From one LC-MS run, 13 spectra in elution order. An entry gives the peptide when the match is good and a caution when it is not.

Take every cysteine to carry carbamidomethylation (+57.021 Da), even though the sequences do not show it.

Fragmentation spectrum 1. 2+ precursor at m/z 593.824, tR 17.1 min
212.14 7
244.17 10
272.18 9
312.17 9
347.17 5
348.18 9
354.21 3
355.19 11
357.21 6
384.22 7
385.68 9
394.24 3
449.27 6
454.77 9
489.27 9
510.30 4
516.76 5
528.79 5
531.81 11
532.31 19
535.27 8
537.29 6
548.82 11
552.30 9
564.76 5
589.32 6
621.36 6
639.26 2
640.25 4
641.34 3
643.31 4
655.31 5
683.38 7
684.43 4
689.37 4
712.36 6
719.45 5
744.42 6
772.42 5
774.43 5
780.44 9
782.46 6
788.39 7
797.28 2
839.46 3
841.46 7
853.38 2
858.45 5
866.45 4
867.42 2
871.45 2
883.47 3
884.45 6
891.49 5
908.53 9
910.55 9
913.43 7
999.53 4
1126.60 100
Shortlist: no reliable match

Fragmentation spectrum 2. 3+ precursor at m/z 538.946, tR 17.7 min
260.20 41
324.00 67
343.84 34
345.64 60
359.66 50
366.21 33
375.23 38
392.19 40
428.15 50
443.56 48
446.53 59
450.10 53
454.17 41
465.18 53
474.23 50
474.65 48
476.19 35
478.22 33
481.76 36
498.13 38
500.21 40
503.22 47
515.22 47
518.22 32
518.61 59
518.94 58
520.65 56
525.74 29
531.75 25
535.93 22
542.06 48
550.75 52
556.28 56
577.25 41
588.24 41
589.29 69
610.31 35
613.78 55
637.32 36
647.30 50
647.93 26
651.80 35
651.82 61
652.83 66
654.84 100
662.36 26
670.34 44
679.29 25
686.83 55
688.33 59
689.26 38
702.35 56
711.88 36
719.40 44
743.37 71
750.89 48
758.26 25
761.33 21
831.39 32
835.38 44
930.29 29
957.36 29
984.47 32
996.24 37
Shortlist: not identified

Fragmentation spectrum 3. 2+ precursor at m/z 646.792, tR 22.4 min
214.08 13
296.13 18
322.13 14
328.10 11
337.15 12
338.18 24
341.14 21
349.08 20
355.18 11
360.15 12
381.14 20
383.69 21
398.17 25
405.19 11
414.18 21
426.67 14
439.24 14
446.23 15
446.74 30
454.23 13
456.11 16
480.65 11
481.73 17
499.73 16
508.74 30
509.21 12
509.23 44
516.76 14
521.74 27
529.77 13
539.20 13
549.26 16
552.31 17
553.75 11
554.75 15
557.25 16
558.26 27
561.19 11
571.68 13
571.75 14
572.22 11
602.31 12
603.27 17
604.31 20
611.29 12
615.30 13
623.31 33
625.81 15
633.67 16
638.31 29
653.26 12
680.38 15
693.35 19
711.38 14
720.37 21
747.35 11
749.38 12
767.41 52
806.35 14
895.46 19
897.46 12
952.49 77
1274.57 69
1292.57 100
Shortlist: no confident match

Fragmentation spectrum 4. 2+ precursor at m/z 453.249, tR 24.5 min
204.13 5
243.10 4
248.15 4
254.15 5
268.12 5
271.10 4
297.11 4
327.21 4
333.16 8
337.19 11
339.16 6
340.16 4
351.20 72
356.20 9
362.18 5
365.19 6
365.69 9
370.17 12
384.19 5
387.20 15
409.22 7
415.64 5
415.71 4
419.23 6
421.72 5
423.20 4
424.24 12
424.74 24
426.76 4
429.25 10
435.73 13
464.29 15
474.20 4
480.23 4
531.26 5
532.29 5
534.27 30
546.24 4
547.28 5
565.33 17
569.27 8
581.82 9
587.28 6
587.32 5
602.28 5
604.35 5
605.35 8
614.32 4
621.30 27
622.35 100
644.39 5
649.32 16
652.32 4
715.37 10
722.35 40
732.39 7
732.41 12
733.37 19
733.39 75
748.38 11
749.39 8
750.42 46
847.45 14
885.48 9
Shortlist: not identified
Part of the spectrum fits: GPQGTLFGK (2+, m/z 452.75): b4 at 340.16, y3 at 351.20, y4 at 464.29, y5 at 565.33, y6 at 622.35, y7 at 750.42

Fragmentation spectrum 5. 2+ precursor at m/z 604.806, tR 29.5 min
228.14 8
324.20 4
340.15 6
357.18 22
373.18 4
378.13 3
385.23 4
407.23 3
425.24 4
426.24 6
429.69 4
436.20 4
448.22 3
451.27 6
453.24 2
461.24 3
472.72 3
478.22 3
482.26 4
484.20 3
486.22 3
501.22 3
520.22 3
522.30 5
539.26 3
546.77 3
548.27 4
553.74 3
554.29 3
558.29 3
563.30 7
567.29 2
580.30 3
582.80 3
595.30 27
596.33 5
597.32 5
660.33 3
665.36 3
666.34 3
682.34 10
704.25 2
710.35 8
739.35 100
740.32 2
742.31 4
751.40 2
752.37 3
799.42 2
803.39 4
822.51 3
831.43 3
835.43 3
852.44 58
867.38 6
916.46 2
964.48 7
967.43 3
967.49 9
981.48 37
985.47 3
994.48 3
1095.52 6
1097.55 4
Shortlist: unassigned

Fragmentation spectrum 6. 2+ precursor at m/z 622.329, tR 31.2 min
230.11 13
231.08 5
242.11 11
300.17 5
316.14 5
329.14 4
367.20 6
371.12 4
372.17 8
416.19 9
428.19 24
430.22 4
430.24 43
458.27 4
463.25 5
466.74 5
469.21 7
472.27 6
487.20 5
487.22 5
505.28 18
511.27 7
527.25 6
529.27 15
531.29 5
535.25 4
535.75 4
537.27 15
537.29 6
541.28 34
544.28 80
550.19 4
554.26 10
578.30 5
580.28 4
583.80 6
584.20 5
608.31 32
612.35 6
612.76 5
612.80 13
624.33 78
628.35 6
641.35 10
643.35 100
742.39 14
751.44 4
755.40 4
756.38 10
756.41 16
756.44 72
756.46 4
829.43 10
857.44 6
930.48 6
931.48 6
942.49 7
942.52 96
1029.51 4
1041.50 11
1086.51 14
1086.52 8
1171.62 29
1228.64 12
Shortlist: unassigned

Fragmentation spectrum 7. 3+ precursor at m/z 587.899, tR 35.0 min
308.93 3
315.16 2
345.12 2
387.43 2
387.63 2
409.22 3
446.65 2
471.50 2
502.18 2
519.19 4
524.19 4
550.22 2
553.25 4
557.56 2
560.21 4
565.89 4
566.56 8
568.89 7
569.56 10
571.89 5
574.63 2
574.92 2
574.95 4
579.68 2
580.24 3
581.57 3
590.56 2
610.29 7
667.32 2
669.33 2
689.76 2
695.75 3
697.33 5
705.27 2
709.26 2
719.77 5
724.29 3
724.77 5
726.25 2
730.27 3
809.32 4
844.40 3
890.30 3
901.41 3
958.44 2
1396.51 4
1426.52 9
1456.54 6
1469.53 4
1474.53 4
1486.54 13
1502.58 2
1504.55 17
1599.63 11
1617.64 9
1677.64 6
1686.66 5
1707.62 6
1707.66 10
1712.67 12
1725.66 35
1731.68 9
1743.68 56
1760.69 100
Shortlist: not identified

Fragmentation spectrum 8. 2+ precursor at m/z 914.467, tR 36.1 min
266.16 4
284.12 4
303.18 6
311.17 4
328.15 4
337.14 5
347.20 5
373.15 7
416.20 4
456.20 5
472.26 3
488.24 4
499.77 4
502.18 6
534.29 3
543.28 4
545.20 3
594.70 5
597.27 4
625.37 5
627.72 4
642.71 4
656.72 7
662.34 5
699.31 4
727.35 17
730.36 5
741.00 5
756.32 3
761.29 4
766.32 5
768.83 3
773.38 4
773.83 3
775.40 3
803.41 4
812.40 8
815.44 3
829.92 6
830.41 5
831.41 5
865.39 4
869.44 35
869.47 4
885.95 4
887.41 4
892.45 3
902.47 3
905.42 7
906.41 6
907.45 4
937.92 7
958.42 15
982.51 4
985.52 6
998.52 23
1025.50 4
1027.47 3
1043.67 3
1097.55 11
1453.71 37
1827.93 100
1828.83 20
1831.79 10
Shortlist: {"GLGFPADATPPTTEAVQR": 0.45}
Assigned peaks: internal PAD at 284.12, y2 at 303.18, internal PADAT at 456.20, b5 at 472.26, y9++ at 499.77, b6 at 543.28, y14++ at 727.35, b9-H2O at 812.40, b9 at 830.41, y17++ at 885.95, y9 at 998.52, y14 at 1453.71

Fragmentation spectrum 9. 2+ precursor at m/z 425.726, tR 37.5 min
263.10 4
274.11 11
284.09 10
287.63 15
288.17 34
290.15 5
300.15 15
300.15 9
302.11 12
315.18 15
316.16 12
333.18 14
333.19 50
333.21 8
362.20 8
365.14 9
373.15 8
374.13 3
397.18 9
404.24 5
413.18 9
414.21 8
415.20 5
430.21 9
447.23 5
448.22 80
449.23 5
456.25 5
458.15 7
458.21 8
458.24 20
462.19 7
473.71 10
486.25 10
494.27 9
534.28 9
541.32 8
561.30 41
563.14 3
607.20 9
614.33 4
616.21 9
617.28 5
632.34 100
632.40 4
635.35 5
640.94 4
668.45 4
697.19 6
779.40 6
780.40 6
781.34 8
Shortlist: {"AFAIDWK": 0.85}
Assigned peaks: b3 at 290.15, internal AID at 300.15, internal DW at 302.11, y2-NH3 at 316.16, y2 at 333.19, internal IDW at 415.20, y3-H2O at 430.21, y3 at 448.22, y4 at 561.30, y5-H2O at 614.33, y5 at 632.34, y6 at 779.40, y6 isotope at 780.40

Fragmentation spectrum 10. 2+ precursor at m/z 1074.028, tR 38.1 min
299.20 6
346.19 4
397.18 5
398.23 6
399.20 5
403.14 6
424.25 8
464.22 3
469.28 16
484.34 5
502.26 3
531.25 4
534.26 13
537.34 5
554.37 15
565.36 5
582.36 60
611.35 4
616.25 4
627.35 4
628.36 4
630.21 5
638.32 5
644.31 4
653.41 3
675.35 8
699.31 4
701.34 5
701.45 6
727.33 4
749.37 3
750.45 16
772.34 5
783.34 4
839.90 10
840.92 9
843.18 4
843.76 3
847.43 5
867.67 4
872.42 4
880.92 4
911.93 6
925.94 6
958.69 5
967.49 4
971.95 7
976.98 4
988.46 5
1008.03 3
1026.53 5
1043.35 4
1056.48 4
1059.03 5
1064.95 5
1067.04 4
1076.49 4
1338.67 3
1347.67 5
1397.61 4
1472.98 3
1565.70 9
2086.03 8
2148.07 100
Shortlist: unidentified

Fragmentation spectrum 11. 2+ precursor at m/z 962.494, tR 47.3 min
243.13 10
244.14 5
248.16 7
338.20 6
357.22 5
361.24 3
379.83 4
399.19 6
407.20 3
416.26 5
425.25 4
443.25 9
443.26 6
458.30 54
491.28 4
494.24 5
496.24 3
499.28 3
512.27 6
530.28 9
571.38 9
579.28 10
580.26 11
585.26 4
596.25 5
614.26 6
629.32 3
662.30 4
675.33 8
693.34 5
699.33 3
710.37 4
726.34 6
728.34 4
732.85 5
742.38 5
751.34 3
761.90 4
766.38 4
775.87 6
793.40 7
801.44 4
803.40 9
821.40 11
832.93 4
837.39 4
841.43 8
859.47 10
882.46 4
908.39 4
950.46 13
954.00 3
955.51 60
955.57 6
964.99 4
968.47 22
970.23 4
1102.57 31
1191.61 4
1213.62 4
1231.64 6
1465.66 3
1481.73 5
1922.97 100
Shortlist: unknown
Part of the spectrum fits: ELLSSYQFPGDDIPITK (2+, m/z 961.99): b2 at 243.13, y2 at 248.16, b4 at 443.25, y4 at 458.30, b5 at 530.28, y5 at 571.38, y7 at 801.44, b7 at 821.40, y9 at 955.51, b8 at 968.47, y10 at 1102.57

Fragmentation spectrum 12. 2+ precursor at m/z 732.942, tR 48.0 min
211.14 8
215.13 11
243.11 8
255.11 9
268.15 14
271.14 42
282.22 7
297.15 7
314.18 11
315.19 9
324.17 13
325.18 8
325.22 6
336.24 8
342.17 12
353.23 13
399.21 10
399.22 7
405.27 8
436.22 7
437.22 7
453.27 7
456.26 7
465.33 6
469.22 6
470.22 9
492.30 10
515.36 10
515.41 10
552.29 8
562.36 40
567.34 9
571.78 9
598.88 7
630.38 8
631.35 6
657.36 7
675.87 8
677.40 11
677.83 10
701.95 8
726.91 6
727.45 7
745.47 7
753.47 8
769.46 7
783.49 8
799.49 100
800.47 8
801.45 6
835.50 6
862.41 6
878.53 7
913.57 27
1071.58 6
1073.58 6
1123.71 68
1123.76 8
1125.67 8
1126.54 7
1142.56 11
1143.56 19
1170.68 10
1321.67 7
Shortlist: no peptide assigned

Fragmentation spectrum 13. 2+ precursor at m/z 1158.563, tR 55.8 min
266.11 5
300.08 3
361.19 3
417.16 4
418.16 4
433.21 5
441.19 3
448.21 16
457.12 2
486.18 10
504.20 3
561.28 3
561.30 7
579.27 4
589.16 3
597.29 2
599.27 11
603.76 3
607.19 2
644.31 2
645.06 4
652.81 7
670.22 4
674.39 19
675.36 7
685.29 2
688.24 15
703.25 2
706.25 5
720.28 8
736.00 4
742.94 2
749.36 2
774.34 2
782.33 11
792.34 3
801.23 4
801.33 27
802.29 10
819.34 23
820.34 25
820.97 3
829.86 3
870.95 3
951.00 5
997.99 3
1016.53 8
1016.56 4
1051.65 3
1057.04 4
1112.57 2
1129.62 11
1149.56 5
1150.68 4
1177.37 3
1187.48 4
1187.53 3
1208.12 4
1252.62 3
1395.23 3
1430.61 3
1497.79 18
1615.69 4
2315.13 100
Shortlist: no confident match
Part of the spectrum fits: DSDVSNSLPDGVLDNILISDAR (2+, m/z 1158.06): b4 at 417.16, y5 at 561.30, y6 at 674.39, y10 at 1129.62, y14 at 1497.79

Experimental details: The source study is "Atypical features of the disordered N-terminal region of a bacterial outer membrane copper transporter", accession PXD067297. Species of origin: Caulobacter vibrioides NA1000. The sample: strain: NA1000; medium: PYE. The protease used was trypsin. Run on timsTOF Pro.